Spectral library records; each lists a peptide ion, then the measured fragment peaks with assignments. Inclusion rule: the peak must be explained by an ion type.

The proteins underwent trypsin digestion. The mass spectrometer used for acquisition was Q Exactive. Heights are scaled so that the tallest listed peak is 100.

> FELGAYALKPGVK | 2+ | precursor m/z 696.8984
	102.055 [9] (immonium E)
	120.081 [95] (immonium F)
	129.102 [40] (y1-H2O)
	130.086 [9] (y1-NH3)
	136.076 [36] (immonium Y)
	143.118 [6] (internal LG-CO)
	147.113 [16] (y1)
	155.081 [6] (internal PG)
	157.134 [6] (internal AL-CO)
	171.113 [14] (internal LG)
	185.128 [12] (internal AL)
	207.112 [5] (internal AY-CO)
	215.139 [7] (internal EL-CO)
	235.107 [9] (internal AY)
	242.149 [12] (internal LGA)
	242.186 [10] (internal LK)
	243.133 [5] (internal EL)
	249.123 [72] (a2)
	254.149 [12] (internal PGV)
	277.118 [100] (b2)
	292.128 [9] (internal GAY)
	306.144 [6] (internal AYA)
	363.165 [18] (internal GAYA)
	382.245 [8] (y4-H2O)
	390.202 [5] (b3)
	400.255 [78] (y4)
	438.270 [7] (y8++)
	473.789 [5] (y9++)
	502.300 [13] (y10++)
	528.350 [19] (y5)
	558.842 [16] (y11++)
	641.433 [15] (y6)
	712.470 [27] (y7)
	875.536 [31] (y8)
	946.570 [10] (y9)
	1003.593 [33] (y10)
	1116.680 [17] (y11)
Reliability: 99%

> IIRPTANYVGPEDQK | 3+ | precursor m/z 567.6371
	129.103 [31] (y1-H2O)
	136.076 [100] (immonium Y)
	147.113 [7] (y1)
	199.181 [8] (a2)
	257.161 [18] (y2-H2O)
	258.144 [23] (y2-NH3)
	275.171 [19] (y2)
	284.124 [15] (internal GPE)
	308.652 [7] (y5++)
	342.131 [18] (internal PED)
	373.171 [5] (y3-NH3)
	383.732 [5] (b7++)
	399.152 [9] (internal GPED)
	465.262 [6] (b8++)
	616.294 [26] (y5)
	624.415 [7] (a6)
	652.416 [19] (b6)
	673.315 [75] (y6)
	766.460 [67] (b7)
	772.386 [16] (y7)
	901.528 [32] (a8)
	929.521 [42] (b8)
Reliability: 99%

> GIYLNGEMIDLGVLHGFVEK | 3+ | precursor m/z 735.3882
	171.113 [33] (b2)
	276.156 [22] (y2)
	301.114 [71] (internal NGE)
	318.112 [19] (internal GEM)
	334.176 [87] (b3)
	360.158 [21] (internal MID)
	375.223 [19] (y3)
	579.314 [55] (y5)
	716.371 [60] (y6)
	829.456 [57] (y7)
	985.548 [100] (y9)
	1213.649 [80] (y11)
	1326.746 [36] (y12)
	1457.779 [21] (y13)
	1458.795 [26] (y13 isotope)
Reliability: 99%

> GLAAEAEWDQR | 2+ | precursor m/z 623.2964
	86.097 [100] (immonium L/I)
	101.071 [14] (immonium Q)
	102.055 [14] (immonium E)
	115.087 [14] (internal AA-CO)
	143.082 [19] (internal AA)
	143.118 [62] (a2)
	157.133 [20] (internal LA-CO)
	158.092 [5] (y1-NH3)
	159.092 [10] (immonium W)
	171.113 [62] (b2)
	173.092 [12] (internal AE-CO)
	175.119 [38] (y1)
	183.077 [4] (internal AE-H2O)
	185.129 [13] (internal LA)
	201.087 [16] (internal AE)
	242.150 [46] (b3)
	244.092 [7] (internal DQ)
	272.125 [8] (internal AAE)
	286.150 [4] (y2-NH3)
	303.178 [60] (y2)
	418.206 [5] (y3)
	604.279 [17] (y4)
	733.316 [18] (y5)
	804.361 [41] (y6)
	933.402 [26] (y7)
	1004.456 [18] (y8)
	1075.472 [9] (y9)
Reliability: 99%

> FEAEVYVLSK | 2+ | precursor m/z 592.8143
	84.045 [13] (immonium E-H2O)
	84.081 [12] (immonium K-NH3)
	86.097 [73] (immonium L/I)
	102.055 [12] (immonium E)
	120.081 [100] (immonium F)
	129.102 [22] (y1-H2O)
	130.086 [7] (y1-NH3)
	136.076 [50] (immonium Y)
	147.113 [13] (y1)
	185.164 [5] (internal VL-CO)
	201.087 [7] (internal EA)
	201.124 [5] (internal LS)
	213.160 [5] (internal VL)
	234.145 [16] (y2)
	235.143 [5] (internal VY-CO)
	249.123 [50] (a2)
	263.139 [7] (internal VY)
	277.118 [25] (b2)
	347.229 [11] (y3)
	348.154 [4] (b3)
	446.297 [6] (y4)
	463.215 [7] (internal AEVY)
	609.361 [7] (y5)
	708.430 [5] (y6)
	837.473 [4] (y7)
	908.508 [13] (y8)
Reliability: 99%